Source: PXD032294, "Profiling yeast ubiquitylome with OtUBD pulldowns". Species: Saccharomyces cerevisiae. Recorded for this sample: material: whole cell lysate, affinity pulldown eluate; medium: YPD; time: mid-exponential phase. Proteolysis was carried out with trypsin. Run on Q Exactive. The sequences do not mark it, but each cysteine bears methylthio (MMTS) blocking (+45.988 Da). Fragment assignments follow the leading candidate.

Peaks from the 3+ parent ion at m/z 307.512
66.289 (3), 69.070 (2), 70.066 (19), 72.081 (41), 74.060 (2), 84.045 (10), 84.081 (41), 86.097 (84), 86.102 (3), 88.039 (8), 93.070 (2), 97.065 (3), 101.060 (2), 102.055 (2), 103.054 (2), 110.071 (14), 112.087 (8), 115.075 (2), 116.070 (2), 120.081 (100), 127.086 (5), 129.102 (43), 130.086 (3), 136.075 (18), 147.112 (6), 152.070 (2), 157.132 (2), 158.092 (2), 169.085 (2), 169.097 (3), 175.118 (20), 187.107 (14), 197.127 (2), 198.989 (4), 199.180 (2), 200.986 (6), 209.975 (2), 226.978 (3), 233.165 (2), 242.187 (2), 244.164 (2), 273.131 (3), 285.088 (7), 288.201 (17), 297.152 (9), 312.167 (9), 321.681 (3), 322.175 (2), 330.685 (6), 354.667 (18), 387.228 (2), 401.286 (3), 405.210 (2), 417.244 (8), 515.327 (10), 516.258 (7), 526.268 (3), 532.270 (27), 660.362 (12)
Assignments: 84.05 imm. E-H2O | 84.08 imm. K-NH3 | 86.10 imm. L/I | 88.04 imm. D | 102.06 imm. E | 112.09 imm. R-NH3 | 120.08 imm. F | 158.09 y1-NH3 | 175.12 y1 | 233.17 a2 | 242.19 internal IK | 288.20 y2 | 321.68 y5-H2O^2+ | 322.18 y5-NH3^2+ | 330.69 y5^2+ | 387.23 y6^2+ | 417.24 y3 | 532.27 y4 | 660.36 y5
Sequences that fit:
#1 FIKDELR (confidence 0.99)
Modifications: none; Elemental formula: C42H69N11O12; Matched intensity: 55%; Bonds covered: 6 of 6; Source protein: 26S proteasome regulatory subunit 8 homolog (RPT6, Q01939); Observed mass: 919.514 Da